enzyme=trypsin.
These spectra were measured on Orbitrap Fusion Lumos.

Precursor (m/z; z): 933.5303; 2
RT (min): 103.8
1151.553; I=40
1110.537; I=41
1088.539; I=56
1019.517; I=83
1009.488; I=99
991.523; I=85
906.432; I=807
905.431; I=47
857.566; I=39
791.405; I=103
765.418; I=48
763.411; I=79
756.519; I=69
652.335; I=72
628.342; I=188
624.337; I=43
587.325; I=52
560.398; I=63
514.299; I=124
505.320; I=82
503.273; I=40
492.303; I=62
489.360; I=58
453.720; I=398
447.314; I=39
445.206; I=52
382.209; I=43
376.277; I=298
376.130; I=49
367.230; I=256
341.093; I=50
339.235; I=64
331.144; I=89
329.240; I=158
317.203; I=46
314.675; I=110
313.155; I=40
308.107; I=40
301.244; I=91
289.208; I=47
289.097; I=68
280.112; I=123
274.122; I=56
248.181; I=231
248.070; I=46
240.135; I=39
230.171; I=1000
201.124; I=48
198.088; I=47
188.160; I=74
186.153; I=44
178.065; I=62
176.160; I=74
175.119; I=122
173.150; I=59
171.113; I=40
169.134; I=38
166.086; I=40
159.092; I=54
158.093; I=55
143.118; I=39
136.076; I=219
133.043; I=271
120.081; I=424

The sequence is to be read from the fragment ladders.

The precursor's neutral mass is 1865.046 Da, given m/z 933.5303 and charge 2+.

y series, reading in from the C-terminus, initial value water plus a proton (19.018):
y1 376.277: +357.259 = K(+229.16)
y2 489.360: +113.083 = L/I
y3 560.398: +71.038 = A
y5 756.519: +196.121 = perhaps P + V (order unknown)
y6 857.566: +101.047 = T
Subtract the last y ion from the whole peptide (MH+): 1008.49 = an unresolved gap

Here is the b series, read from the N-terminus and starting from a proton (1.007):
b1 329.240: +328.233 = V with the terminal +229.16
b2 492.303: +163.063 = Y
b3 652.335: +160.032 = C(+57.02)
b4 765.418: +113.083 = L/I
b6 1009.488: +244.070 = perhaps D + E, or M(+15.99) + P (order unknown)
b7 1110.537: +101.049 = T

Sequence with mass gaps: (+229.16)-VYC(+57.02)L<gap 244.070>T<gap 196.121>ALK(+229.16). L is written for L/I.

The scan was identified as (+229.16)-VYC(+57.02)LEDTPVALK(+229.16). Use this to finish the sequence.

- ED: calculated 244.070, observed 244.070
- PV: calculated 196.121, observed 196.121
Whole peptide: calculated 1865.037 Da, measured 1865.046.

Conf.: 0.99
Fragment assignments: {"230.171": "tag ion", "376.277": "y1", "133.043": "imm C(cam)", "136.076": "imm Y", "329.240": "b1", "1009.488": "b6", "301.244": "a1", "652.335": "b3", "756.519": "y5", "560.398": "y3", "492.303": "b2", "489.360": "y2", "765.418": "b4", "624.337": "a3", "1110.537": "b7", "857.566": "y6"}